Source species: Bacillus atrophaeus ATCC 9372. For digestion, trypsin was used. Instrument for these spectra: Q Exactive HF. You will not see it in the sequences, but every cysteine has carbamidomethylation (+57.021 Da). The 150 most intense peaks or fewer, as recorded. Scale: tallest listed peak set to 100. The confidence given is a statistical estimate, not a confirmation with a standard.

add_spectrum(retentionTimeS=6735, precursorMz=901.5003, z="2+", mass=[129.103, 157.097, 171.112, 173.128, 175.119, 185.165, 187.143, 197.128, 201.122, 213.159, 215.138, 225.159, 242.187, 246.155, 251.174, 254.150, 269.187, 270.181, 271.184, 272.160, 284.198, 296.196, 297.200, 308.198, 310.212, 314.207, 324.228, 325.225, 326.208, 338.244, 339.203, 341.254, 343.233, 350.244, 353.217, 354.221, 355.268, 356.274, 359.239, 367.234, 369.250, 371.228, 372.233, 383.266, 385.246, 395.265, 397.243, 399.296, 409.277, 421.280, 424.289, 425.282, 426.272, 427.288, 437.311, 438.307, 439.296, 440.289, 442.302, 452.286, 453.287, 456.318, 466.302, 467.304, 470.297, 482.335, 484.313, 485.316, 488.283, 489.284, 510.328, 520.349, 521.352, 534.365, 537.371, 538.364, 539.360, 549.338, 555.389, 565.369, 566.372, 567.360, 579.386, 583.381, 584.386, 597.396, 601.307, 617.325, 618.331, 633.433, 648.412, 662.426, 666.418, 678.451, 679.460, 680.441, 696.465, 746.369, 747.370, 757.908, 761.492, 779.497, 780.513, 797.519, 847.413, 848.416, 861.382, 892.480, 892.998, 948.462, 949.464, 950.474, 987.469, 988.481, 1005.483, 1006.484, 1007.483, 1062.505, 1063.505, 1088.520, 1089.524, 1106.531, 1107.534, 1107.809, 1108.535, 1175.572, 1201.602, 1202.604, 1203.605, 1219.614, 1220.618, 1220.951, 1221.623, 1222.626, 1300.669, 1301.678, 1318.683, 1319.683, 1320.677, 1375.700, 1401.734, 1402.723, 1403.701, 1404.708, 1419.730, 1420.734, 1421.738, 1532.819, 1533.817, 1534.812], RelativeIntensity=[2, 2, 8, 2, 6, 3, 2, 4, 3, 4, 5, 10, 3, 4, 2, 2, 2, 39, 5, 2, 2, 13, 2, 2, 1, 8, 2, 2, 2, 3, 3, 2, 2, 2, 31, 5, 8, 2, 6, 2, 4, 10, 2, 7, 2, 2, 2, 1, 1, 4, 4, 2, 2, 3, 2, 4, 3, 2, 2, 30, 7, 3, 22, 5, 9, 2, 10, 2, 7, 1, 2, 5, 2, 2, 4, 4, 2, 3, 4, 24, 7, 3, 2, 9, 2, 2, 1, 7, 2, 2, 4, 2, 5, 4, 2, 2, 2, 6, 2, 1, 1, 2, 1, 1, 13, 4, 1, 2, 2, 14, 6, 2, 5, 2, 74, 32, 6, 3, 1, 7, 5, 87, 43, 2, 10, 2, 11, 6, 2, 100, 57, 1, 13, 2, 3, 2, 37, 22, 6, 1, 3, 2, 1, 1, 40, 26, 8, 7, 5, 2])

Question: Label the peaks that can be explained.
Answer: y1 +R 175.119; y2 +A 246.155; y3 +I 359.239; y4 +E 488.283; y5 +E 617.325; y6 +E 746.369; y7 +T 847.413; y8 +T 948.462; y9 +G 1005.483; y10 +T 1106.531; y11 +L 1219.614; y12 +V 1318.683; y13 +T 1419.730; y14 +L 1532.819; b2 +IG 171.112; b3 +V 270.181; b4 +L 383.266; b5 +T 484.313; b6 +V 583.381; b7 +L 696.465; b8 +T 797.519; y9-H2O 987.469; y10-H2O 1088.520; y11-H2O 1201.602; y11-H2O++ 601.307; y12-H2O 1300.669; y14-H2O++ 757.908; b5-H2O 466.302; b6-H2O 565.369; b7-H2O 678.451; b8-H2O 779.497; a3 242.187; a4 355.268; a5 456.318; a6 555.389; internal-GV-CO 129.103; internal-GV 157.097; internal-TV-CO 173.128; internal-VL-CO 185.165; internal-LT-CO 187.143; internal-LT-H2O 197.128; internal-TV 201.122; internal-VL 213.159; internal-LT 215.138; internal-LTG-H2O 254.150; internal-LTG 272.160; internal-VLT-H2O 296.196; internal-VLT 314.207; internal-GVLT 371.228; internal-LTVL 427.288; b3 iso1 271.184; internal-VLT-H2O iso1 297.200; a4 iso1 356.274; internal-GVLT iso1 372.233; b5-H2O iso1 467.304; b5 iso1 485.316; y4 iso1 489.284; b6-H2O iso1 566.372; b6 iso1 584.386; y5 iso1 618.331; b7-H2O iso1 679.460; y6 iso1 747.370; y7 iso1 848.416; y8 iso1 949.464; y8 iso2 950.474; y9-H2O iso1 988.481; y9 iso1 1006.484; y9 iso2 1007.483; y10-H2O iso1 1089.524; y10 iso1 1107.534; y10 iso2 1108.535; y11-H2O iso1 1202.604; y11-H2O iso2 1203.605; y11 iso1 1220.618; y11 iso2 1221.623; y11 iso3 1222.626; y12-H2O iso1 1301.678; y12 iso1 1319.683; y12 iso2 1320.677; y13 iso1 1420.734; y13 iso2 1421.738; y14 iso1 1533.817; y14 iso2 1534.812

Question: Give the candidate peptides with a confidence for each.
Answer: IGVLTVLTGTTEEEIAR
Certainty: 0.99

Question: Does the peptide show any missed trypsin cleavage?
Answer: Zero.